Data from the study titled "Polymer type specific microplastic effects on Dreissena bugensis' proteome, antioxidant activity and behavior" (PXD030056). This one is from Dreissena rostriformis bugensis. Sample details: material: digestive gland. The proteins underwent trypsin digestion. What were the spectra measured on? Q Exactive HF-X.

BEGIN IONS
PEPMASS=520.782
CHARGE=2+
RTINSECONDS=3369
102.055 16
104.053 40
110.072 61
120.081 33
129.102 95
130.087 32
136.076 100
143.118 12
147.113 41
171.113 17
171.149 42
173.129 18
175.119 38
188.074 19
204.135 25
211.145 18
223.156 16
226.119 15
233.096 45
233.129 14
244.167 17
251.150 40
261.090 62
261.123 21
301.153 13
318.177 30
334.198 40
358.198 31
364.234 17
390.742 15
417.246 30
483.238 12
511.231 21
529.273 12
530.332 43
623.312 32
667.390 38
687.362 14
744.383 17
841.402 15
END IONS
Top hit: MELHLVNGK
Confidence: 99%
Could also be: none
Modified residues: none; Calculated mass: 1039.5485 Da; Explained intensity: 60%; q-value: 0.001; Precursor neutral mass: 1039.549 Da; Peptide ends: one end was not made by the enzyme
Matched peaks: y1 = 147.113 | y2 = 204.135 | y3 = 318.177 | y4 = 417.246 | y5 = 530.332 | y6 = 667.390 | y6^2 = 334.198 | y7^2 = 390.742 | b2 = 261.090 | b4 = 511.231 | y1-18 = 129.102 | y1-17 = 130.087 | y3-17 = 301.153 | a2 = 233.096 | a4 = 483.238 | internal LH-28 = 223.156 | internal LH = 251.150 | internal LHL = 364.234 | immonium E = 102.055 | immonium M = 104.053 | immonium H = 110.072